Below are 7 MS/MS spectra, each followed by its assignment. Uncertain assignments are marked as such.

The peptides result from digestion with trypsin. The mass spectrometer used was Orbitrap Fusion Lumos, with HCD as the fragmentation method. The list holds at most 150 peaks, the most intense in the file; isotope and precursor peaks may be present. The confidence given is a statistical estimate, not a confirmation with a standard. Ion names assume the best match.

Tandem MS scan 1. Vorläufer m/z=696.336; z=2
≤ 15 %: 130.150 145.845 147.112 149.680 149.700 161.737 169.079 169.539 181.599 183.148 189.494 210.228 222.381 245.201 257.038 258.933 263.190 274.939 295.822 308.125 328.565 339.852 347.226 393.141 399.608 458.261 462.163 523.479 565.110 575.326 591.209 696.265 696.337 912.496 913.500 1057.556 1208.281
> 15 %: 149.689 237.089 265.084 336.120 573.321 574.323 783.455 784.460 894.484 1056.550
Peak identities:
ion	m/z
y5	573.32
y7	783.46
b3	336.12
y5 isotope	574.32
y7 isotope	784.46
y10	1056.55
b2	265.08
a2	237.09
y8-H2O	894.48
y3	347.23
a3	308.13
b4	393.14
b6-H2O	591.21
y8 isotope	913.50
y5 2nd isotope	575.33
y8	912.50
y10 isotope	1057.56
prec++	696.34
y4-H2O	458.26
b5-H2O	462.16
y1	147.11
Candidates:
  C(+47.98)LAGSEPIPESLK (0.85)
Molecular formula: C58H98N14O23S
Observed mass: 1390.657 Da

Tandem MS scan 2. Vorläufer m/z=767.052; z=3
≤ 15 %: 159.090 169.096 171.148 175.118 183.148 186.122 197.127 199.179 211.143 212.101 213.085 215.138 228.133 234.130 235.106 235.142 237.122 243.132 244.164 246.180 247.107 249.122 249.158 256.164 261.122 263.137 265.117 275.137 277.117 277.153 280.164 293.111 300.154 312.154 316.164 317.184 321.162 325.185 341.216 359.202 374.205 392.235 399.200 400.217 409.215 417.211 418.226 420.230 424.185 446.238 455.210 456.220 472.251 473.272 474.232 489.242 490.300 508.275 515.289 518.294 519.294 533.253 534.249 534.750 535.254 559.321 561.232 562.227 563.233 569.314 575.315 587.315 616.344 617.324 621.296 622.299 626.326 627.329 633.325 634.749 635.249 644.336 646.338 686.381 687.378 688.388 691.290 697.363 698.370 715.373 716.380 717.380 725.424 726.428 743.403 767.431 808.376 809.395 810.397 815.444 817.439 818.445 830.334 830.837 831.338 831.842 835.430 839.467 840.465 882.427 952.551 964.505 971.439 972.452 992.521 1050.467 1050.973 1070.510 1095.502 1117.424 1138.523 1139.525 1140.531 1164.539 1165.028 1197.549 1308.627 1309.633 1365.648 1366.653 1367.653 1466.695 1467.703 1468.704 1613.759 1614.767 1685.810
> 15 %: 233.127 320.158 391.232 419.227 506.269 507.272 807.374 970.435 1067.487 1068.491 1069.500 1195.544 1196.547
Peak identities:
ion	m/z
y4	506.27
y8	1067.49
y8 isotope	1068.49
b3	320.16
y10	1195.54
b4	419.23
y4 isotope	507.27
y6	807.37
y8 2nd isotope	1069.50
y10 isotope	1196.55
int(PY-CO)	233.13
y7	970.44
a4	391.23
y5	621.30
int(PY)	261.12
y12	1365.65
y8++	534.25
y6 isotope	808.38
y8++ isotope	534.75
int(VY-CO)	235.14
y9	1138.52
y12 isotope	1366.65
y7 isotope	971.44
y13	1466.70
int(VY)	263.14
y10 2nd isotope	1197.55
int(PAF)	316.16
int(PYWD)	562.23
y8 3rd isotope	1070.51
int(PA)	169.10
y13 isotope	1467.70
int(PAFTGL)	587.32
b4 isotope	420.23
b5	518.29
b3 isotope	321.16
y9 isotope	1139.53
int(PAFT)	417.21
a5	490.30
int(FT)	249.12
y1	175.12
y4-NH3	489.24
y8++ 2nd isotope	535.25
int(PAFTG)	474.23
y11	1308.63
int(YA)	235.11
y14	1613.76
imm W	159.09
y11 isotope	1309.63
int(GLG)	228.13
y4 2nd isotope	508.28
y14 isotope	1614.77
y8-NH3	1050.47
y12 2nd isotope	1367.65
y13 2nd isotope	1468.70
b5 isotope	519.29
a4 isotope	392.24
b7	686.38
int(VP)	197.13
y16-H2O++	882.43
b8-H2O	815.44
y9 2nd isotope	1140.53
int(PY-CO) isotope	234.13
int(PYWD) isotope	563.23
y5 isotope	622.30
int(DP)	213.09
y3	409.22
Candidates:
  GVYVVPAFTGLGAPYWDPYAR (0.99)
Molecular formula: C112H155N25O28
Observed mass: 2298.134 Da

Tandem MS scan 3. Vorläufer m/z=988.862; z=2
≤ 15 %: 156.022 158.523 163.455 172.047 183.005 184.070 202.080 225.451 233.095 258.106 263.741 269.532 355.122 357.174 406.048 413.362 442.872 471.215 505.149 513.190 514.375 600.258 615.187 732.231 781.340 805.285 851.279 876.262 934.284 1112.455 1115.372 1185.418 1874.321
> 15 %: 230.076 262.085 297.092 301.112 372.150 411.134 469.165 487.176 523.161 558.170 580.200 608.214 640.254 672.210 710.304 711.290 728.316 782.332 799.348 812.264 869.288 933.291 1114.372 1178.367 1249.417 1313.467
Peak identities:
ion	m/z
b3	301.11
b5	487.18
b2	230.08
y7	672.21
y13-CH4SO	1114.37
y10-CH4SO	869.29
b8	728.32
y5	558.17
b4	372.15
b5-H2O	469.17
int(GGM(+15.99))	262.09
b7-NH3	640.25
y10	933.29
b9-NH3	782.33
b8-NH3	711.29
b9	799.35
y9-CH4SO	812.26
y13	1178.37
y16-CH4SO	1313.47
y14	1249.42
b8-H2O	710.30
y9	876.26
int(ADLG)	357.17
int(DAA)	258.11
y13-CH4SO isotope	1115.37
b9-H2O	781.34
y6	615.19
b6	600.26
b4-NH3	355.12
a2	202.08
Candidates:
  NDAADLGAAGGMGGM(+15.99)GGM(+31.99)GGMM (0.45)
  NDAADLGAAGGMGGM(+15.99)GGMGGM(+31.99)M (0.20)
  NDAADLGAAGGMGGM(+15.99)GGMGGMM(+31.99) (0.05)
  NDAADLGAAGGMGGMGGM(+31.99)GGM(+15.99)M (0.05)
Same sequence; the site is what is uncertain.
Observed mass: 1975.709 Da

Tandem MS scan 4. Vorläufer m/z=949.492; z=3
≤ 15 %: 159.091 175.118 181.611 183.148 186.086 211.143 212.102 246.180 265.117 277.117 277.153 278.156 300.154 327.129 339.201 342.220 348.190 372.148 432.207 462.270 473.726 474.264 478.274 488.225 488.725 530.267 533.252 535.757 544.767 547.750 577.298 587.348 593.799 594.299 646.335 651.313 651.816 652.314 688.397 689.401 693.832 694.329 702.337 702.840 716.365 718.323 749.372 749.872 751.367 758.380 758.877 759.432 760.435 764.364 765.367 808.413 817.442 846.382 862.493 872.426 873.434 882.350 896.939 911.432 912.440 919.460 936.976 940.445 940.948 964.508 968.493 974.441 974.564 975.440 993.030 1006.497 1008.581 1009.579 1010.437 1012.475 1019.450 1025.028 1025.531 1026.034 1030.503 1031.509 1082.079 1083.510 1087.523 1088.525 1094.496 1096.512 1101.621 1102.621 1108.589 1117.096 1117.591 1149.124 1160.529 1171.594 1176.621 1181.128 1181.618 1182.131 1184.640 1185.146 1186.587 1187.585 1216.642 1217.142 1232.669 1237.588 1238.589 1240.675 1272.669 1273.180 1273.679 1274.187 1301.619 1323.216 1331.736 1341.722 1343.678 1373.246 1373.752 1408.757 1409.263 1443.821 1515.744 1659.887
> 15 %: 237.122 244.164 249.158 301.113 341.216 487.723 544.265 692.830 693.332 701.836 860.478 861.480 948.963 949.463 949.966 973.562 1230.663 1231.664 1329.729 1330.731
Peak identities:
ion	m/z
y8	860.48
y11	1230.66
int(QLV)	341.22
b12-H2O++	692.83
b9++	544.27
y9	973.56
b12-H2O++ isotope	693.33
b8++	487.72
y12	1329.73
y11 isotope	1231.66
y12 isotope	1330.73
y8 isotope	861.48
b12++	701.84
b12++ isotope	702.34
y1	175.12
y10	1101.62
b13-H2O++	749.37
b10++	593.80
b9++ isotope	544.77
y7	759.43
b8++ isotope	488.23
y9 isotope	974.56
b11++	651.31
b9	1087.52
b12-H2O++ 2nd isotope	693.83
y6	688.40
y10 isotope	1102.62
b8	974.44
y4	474.26
b13-H2O++ isotope	749.87
b9 isotope	1088.53
y12 2nd isotope	1331.74
y5	587.35
b10	1186.59
b7	846.38
y11 2nd isotope	1232.67
int(QLV) isotope	342.22
b11++ isotope	651.82
b13++ isotope	758.88
b8++ 2nd isotope	488.73
b11	1301.62
b8 isotope	975.44
b12-H2O++ 3rd isotope	694.33
int(ALD)	300.15
b10++ isotope	594.30
y21-H2O++	1176.62
b13++	758.38
y7 isotope	760.44
b9-NH3++	535.76
b13	1515.74
b10 isotope	1187.59
int(DQQ)	372.15
b6	718.32
b15++	872.43
b12++ 2nd isotope	702.84
b11++ 2nd isotope	652.31
y6 isotope	689.40
Candidates:
  HLSHDQQQLVDTLVEQLTATLALDR via the M+2 peak (0.90)
Molecular formula: C122H202N36O42
Observed mass: 2845.454 Da (M+2 peak)

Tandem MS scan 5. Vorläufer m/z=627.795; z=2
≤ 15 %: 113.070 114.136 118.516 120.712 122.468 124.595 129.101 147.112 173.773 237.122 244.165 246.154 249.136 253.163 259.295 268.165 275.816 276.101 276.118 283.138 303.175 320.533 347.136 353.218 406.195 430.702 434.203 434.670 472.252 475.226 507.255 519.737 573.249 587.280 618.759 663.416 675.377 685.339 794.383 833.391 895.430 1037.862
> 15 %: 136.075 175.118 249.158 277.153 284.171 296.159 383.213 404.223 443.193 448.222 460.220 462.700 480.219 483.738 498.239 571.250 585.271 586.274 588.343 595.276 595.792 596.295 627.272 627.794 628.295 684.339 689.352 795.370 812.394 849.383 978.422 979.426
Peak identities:
ion	m/z
y5	585.27
y6	684.34
prec++	627.79
y7	812.39
y3	383.21
prec-CH4SO++	595.79
b4	443.19
b3	296.16
y5 isotope	586.27
y8++	480.22
prec-CH4SO++ isotope	596.30
prec++ isotope	628.30
y7-NH3	795.37
y1	175.12
int(LAM(+15.99)Q)	460.22
y8-CH4SO++	448.22
b5	571.25
y4	498.24
y5 2nd isotope	587.28
y6 isotope	685.34
y7-H2O	794.38
y2	246.15
b5-CH4SO	507.26
a3	268.17
y8-CH4SO	895.43
int(AM(+15.99)Q)	347.14
Candidates:
  (-18.01)-ELAM(+15.99)QVSDHAR (0.75)
Observed mass: 1253.575 Da

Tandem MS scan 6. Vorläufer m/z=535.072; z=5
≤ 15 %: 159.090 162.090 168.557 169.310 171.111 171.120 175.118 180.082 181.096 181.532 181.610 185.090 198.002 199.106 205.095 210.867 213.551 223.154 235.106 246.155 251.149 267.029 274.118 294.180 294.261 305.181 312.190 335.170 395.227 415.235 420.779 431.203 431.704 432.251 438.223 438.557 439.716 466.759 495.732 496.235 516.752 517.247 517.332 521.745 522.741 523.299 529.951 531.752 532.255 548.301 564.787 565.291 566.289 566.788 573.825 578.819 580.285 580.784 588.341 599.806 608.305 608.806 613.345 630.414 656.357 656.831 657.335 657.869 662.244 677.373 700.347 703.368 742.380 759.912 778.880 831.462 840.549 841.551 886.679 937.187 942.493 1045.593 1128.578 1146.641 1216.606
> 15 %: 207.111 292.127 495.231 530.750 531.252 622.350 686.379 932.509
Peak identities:
ion	m/z
b9++	530.75
b8++	495.23
b9++ isotope	531.25
y12++	656.83
b8++ isotope	495.73
y11++	608.31
b10++	580.29
y11++ isotope	608.81
y9	942.49
y6	548.30
y7	742.38
b10++ isotope	580.78
y12++ isotope	657.34
b9++ 2nd isotope	531.75
y12+++ isotope	438.56
b8++ 2nd isotope	496.24
b9-H2O++	521.75
b7++	431.20
y13++	700.35
b2	251.15
y3	305.18
y12+++	438.22
y10	1128.58
b7++ isotope	431.70
y10++	564.79
b9++ 3rd isotope	532.26
a2	223.15
imm W	159.09
Candidates:
  HIVMHNEQAVISPSWSIH(+57.02)SGVGTK (0.85)
Molecular formula: C117H183N35O35S
Observed mass: 2670.324 Da

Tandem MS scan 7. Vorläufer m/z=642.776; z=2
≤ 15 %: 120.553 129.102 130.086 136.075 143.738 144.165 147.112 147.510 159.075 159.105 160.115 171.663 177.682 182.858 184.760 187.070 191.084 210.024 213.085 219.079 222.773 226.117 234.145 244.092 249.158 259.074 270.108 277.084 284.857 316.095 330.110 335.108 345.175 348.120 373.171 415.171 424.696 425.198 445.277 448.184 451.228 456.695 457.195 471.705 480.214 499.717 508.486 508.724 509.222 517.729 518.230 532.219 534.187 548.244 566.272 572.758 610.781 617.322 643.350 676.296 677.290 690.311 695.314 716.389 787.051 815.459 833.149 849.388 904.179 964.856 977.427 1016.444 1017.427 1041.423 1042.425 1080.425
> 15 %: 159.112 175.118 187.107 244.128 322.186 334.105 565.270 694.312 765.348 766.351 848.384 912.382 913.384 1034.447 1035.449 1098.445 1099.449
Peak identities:
ion	m/z
a2	159.11
y6	765.35
y9-CH4SO	1034.45
y9	1098.45
y5	694.31
y9-CH4SO isotope	1035.45
y7	912.38
y7-CH4SO	848.38
y9 isotope	1099.45
y4	565.27
y2	322.19
y6 isotope	766.35
b2	187.11
int(GEM(+15.99))	334.11
y1	175.12
b3	244.13
y7 isotope	913.38
int(GE)	187.07
y5 isotope	695.31
y3	451.23
y7-CH4SO++	424.70
y7++	456.70
y8-CH4SO	977.43
y7-CH4SO isotope	849.39
y8	1041.42
b4	373.17
y7++ isotope	457.20
y7-CH4SO++ isotope	425.20
int(GEM(+15.99)-H2O)	316.10
y4 isotope	566.27
int(M(+15.99)A)	219.08
a2 isotope	160.12
b3-H2O	226.12
y8 isotope	1042.43
prec-CH4SO++	610.78
int(GE-CO)	159.08
int(EM(+15.99)A-H2O)	330.11
int(EM(+15.99))	277.08
y7-NH3++	448.18
y5-H2O	676.30
int(EM(+15.99)A)	348.12
int(EM(+15.99)-H2O)	259.07
int(GEM(+15.99)) isotope	335.11
a4	345.18
y4-NH3	548.24
y5-NH3	677.29
int(EN)	244.09
int(M(+15.99)A-CO)	191.08
Candidates:
  SVGEM(+15.99)AENQ(+0.98)FR (0.95)
Molecular formula: C52H81N15O21S
Observed mass: 1283.537 Da